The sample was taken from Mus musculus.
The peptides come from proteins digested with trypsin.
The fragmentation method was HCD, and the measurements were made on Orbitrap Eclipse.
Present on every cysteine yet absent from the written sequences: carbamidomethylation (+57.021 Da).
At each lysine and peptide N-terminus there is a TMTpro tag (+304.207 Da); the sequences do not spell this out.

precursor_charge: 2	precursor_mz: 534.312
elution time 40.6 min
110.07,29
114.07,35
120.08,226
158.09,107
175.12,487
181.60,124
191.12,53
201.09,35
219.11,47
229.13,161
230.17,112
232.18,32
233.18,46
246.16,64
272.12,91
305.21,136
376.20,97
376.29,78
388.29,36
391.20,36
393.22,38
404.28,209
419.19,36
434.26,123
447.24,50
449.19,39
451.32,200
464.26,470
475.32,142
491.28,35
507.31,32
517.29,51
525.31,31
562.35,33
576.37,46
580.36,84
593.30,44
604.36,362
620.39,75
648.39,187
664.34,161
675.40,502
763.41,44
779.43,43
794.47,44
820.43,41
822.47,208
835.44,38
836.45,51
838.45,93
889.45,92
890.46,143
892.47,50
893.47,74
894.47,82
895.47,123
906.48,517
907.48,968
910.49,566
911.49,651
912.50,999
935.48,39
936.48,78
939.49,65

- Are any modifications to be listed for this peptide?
  None.

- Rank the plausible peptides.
  VAEAFAR [99%]

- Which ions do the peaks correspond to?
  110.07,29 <unassigned>
114.07,35 <unassigned>
120.08,226 <F immonium>
158.09,107 <y1-NH3>
175.12,487 <y1>
181.60,124 <unassigned>
191.12,53 <unassigned>
201.09,35 <unassigned>
219.11,47 <unassigned>
229.13,161 <y2-NH3>
230.17,112 <unassigned>
232.18,32 <unassigned>
233.18,46 <unassigned>
246.16,64 <y2>
272.12,91 <AEA internal>
305.21,136 <intact tag>
376.20,97 <y3-NH3>
376.29,78 <a1>
388.29,36 <unassigned>
391.20,36 <unassigned>
393.22,38 <y3>
404.28,209 <b1>
419.19,36 <AEAF internal>
434.26,123 <unassigned>
447.24,50 <y4-NH3>
449.19,39 <unassigned>
451.32,200 <unassigned>
464.26,470 <y4>
475.32,142 <b2>
491.28,35 <unassigned>
507.31,32 <unassigned>
517.29,51 <unassigned>
525.31,31 <parent-H2O²⁺>
562.35,33 <unassigned>
576.37,46 <a3>
580.36,84 <unassigned>
593.30,44 <y5>
604.36,362 <b3>
620.39,75 <unassigned>
648.39,187 <unassigned>
664.34,161 <y6>
675.40,502 <b4>
763.41,44 <unassigned>
779.43,43 <unassigned>
794.47,44 <a5>
820.43,41 <unassigned>
822.47,208 <b5>
835.44,38 <unassigned>
836.45,51 <unassigned>
838.45,93 <unassigned>
889.45,92 <unassigned>
890.46,143 <unassigned>
892.47,50 <unassigned>
893.47,74 <unassigned>
894.47,82 <unassigned>
895.47,123 <unassigned>
906.48,517 <unassigned>
907.48,968 <unassigned>
910.49,566 <unassigned>
911.49,651 <unassigned>
912.50,999 <unassigned>
935.48,39 <unassigned>
936.48,78 <unassigned>
939.49,65 <unassigned>

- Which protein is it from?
  Glycerol-3-phosphate dehydrogenase 1-like protein (Gpd1l, Q3ULJ0), residues 275 to 281 (other genes whose proteins hold it: 1).

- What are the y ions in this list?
  y1, y2, y3, y4, y5 and y6.

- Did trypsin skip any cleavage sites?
  No site was missed.

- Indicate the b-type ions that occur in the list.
  b1, b2, b3, b4 and b5.